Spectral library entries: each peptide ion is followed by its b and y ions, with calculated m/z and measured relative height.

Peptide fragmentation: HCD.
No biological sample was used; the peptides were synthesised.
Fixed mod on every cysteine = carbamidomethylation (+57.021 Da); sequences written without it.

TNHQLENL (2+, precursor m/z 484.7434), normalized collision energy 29
- 132.102 = 1.000 [y1]
- 723.342 = 0.620 [b6]
- 481.215 = 0.460 [b4]
- 594.299 = 0.380 [b5]
- 246.145 = 0.320 [y2]
- 837.385 = 0.310 [b7]
- 353.157 = 0.270 [b3]
- 362.175 = 0.140 [b6 2+]

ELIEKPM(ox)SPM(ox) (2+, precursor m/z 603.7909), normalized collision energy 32
- 263.106 = 1.000 [y2]
- 243.134 = 0.650 [b2]
- 851.364 = 0.540 [y7]
- 594.226 = 0.510 [y5]
- 722.321 = 0.410 [y6]
- 964.448 = 0.330 [y8]
- 350.138 = 0.250 [y3]
- 166.053 = 0.190 [y1]
- 356.218 = 0.090 [b3]
- 482.728 = 0.050 [y8 2+]
- 539.270 = 0.040 [y9 2+]
- 944.476 = 0.040 [b8]
- 497.173 = 0.020 [y4]

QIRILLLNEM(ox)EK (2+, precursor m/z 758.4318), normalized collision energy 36
- 737.503 = 1.000 [b6]
- 850.587 = 0.930 [b7]
- 1093.673 = 0.820 [b9]
- 964.630 = 0.810 [b8]
- 147.113 = 0.790 [y1]
- 276.155 = 0.510 [y2]
- 624.419 = 0.480 [b5]
- 423.191 = 0.350 [y3]
- 398.251 = 0.180 [b3]
- 511.335 = 0.160 [b4]
- 666.276 = 0.150 [y5]
- 547.340 = 0.140 [b9 2+]
- 482.819 = 0.130 [b8 2+]
- 369.255 = 0.070 [b6 2+]
- 552.233 = 0.060 [y4]
- 779.360 = 0.060 [y6]
- 242.150 = 0.050 [b2]
- 425.797 = 0.050 [b7 2+]
- 1240.708 = 0.050 [b10]
- 892.444 = 0.040 [y7]

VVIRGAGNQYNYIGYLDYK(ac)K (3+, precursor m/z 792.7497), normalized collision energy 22
- 928.477 = 1.000 [y7]
- 668.344 = 0.820 [b12 2+]
- 1041.562 = 0.340 [y8]
- 586.812 = 0.310 [b11 2+]
- 708.393 = 0.170 [y5]
- 871.456 = 0.160 [y6]
- 895.511 = 0.160 [b9]
- 595.309 = 0.130 [y4]
- 1172.617 = 0.130 [b11]
- 1204.625 = 0.130 [y9]
- 1318.668 = 0.130 [y10]
- 1335.680 = 0.130 [b12]
- 448.259 = 0.120 [b9 2+]
- 659.838 = 0.120 [y10 2+]
- 724.886 = 0.120 [b13 2+]
- 521.284 = 0.100 [y8 2+]
- 529.791 = 0.090 [b10 2+]
- 1058.574 = 0.080 [b10]
- 480.282 = 0.070 [y3]
- 753.397 = 0.070 [b14 2+]
- 317.218 = 0.050 [y2]
- 834.928 = 0.050 [b15 2+]
- 147.113 = 0.040 [y1]
- 199.144 = 0.040 [b2]
- 602.816 = 0.040 [y9 2+]
- 767.452 = 0.040 [b8]
- 468.329 = 0.030 [b4]
- 1089.553 = 0.030 [y18 2+]
- 741.369 = 0.020 [y11 2+]
- 891.470 = 0.020 [b16 2+]
- 1481.731 = 0.020 [y11]
- 1505.786 = 0.020 [b14]
- 948.984 = 0.010 [b17 2+]
- 1115.568 = 0.010 [b19 2+]

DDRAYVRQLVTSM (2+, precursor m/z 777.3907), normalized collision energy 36
- 719.877 = 1.000 [y12 2+]
- 662.364 = 0.650 [y11 2+]
- 237.090 = 0.210 [y2]
- 438.720 = 0.120 [b7 2+]
- 150.058 = 0.110 [y1]
- 387.162 = 0.100 [b3]
- 231.061 = 0.080 [b2]
- 1167.619 = 0.080 [y10]
- 338.138 = 0.070 [y3]
- 502.749 = 0.060 [b8 2+]
- 702.865 = 0.060 [b12 2+]
- 559.291 = 0.050 [b9 2+]
- 608.825 = 0.050 [b10 2+]
- 621.263 = 0.050 [b5]
- 659.349 = 0.040 [b11 2+]
- 1096.582 = 0.040 [y9]
- 458.199 = 0.020 [b4]
- 876.432 = 0.020 [b7]
- 933.519 = 0.020 [y8]

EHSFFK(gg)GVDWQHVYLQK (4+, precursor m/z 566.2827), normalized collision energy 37
- 267.109 = 1.000 [b2]
- 551.319 = 0.680 [y4]
- 787.446 = 0.550 [y6]
- 147.113 = 0.490 [y1]
- 354.141 = 0.430 [b3]
- 648.278 = 0.400 [b5]
- 686.854 = 0.390 [y11 2+]
- 388.255 = 0.350 [y3]
- 650.387 = 0.350 [y5]
- 275.171 = 0.290 [y2]
- 501.209 = 0.280 [b4]
- 608.809 = 0.260 [y9 2+]
- 915.505 = 0.140 [y7]
- 658.343 = 0.100 [y10 2+]
- 394.227 = 0.090 [y6 2+]
- 1216.611 = 0.090 [y9]
- 1101.584 = 0.070 [y8]
- 474.222 = 0.040 [b7 2+]
- 890.416 = 0.040 [b6]
- 1372.701 = 0.040 [y11]
- 445.711 = 0.030 [b6 2+]

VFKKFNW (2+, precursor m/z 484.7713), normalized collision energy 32
- 722.398 = 1.000 [y5]
- 435.237 = 0.680 [y6 2+]
- 869.467 = 0.490 [y6]
- 594.303 = 0.450 [y4]
- 205.097 = 0.400 [y1]
- 247.144 = 0.170 [b2]
- 319.140 = 0.130 [y2]
- 650.402 = 0.090 [b5]
- 764.445 = 0.090 [b6]
- 466.208 = 0.080 [y3]
- 503.334 = 0.070 [b4]
- 361.703 = 0.050 [y5 2+]

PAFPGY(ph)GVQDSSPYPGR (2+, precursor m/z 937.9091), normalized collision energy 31
- 780.330 = 1.000 [y14 2+]
- 169.097 = 0.270 [b2]
- 853.864 = 0.210 [y15 2+]
- 1559.653 = 0.210 [y14]
- 329.193 = 0.200 [y3]
- 763.373 = 0.190 [y7]
- 589.309 = 0.140 [y5]
- 316.166 = 0.110 [b3]
- 1006.459 = 0.110 [y9]
- 1162.549 = 0.110 [y11]
- 878.400 = 0.080 [y8]
- 676.341 = 0.060 [y6]
- 1462.600 = 0.060 [y13]
- 175.119 = 0.030 [y1]
- 713.269 = 0.030 [b6]
- 413.218 = 0.020 [b4]
- 492.257 = 0.020 [y4]
- 1105.527 = 0.020 [y10]
- 1112.445 = 0.020 [b10]
- 1405.578 = 0.020 [y12]
- 232.140 = 0.010 [y2]
- 731.804 = 0.010 [y13 2+]
- 869.359 = 0.010 [b8]

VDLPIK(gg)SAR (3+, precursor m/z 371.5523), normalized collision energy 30
- 393.235 = 1.000 [y6 2+]
- 575.326 = 0.620 [y4]
- 333.188 = 0.530 [y3]
- 785.463 = 0.450 [y6]
- 688.410 = 0.350 [y5]
- 215.103 = 0.260 [b2]
- 175.119 = 0.150 [y1]
- 246.156 = 0.080 [y2]
- 344.709 = 0.080 [y5 2+]
- 328.187 = 0.060 [b3]
- 288.167 = 0.050 [y4 2+]
- 425.239 = 0.050 [b4]
- 449.777 = 0.020 [y7 2+]

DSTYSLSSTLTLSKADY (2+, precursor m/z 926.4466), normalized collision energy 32
- 583.272 = 1.000 [y5]
- 496.240 = 0.723 [y4]
- 1185.600 = 0.523 [y11]
- 797.404 = 0.477 [y7]
- 696.356 = 0.385 [y6]
- 182.081 = 0.354 [y1]
- 304.114 = 0.308 [b3]
- 1385.716 = 0.277 [y13]
- 297.108 = 0.261 [y2]
- 1098.568 = 0.231 [y10]
- 910.488 = 0.215 [y8]
- 1298.684 = 0.200 [y12]
- 554.209 = 0.169 [b5]
- 203.066 = 0.138 [b2]
- 467.177 = 0.138 [b4]
- 1011.536 = 0.138 [y9]
- 754.325 = 0.123 [b7]
- 667.293 = 0.108 [b6]
- 1555.785 = 0.046 [b15]
- 368.145 = 0.031 [y3]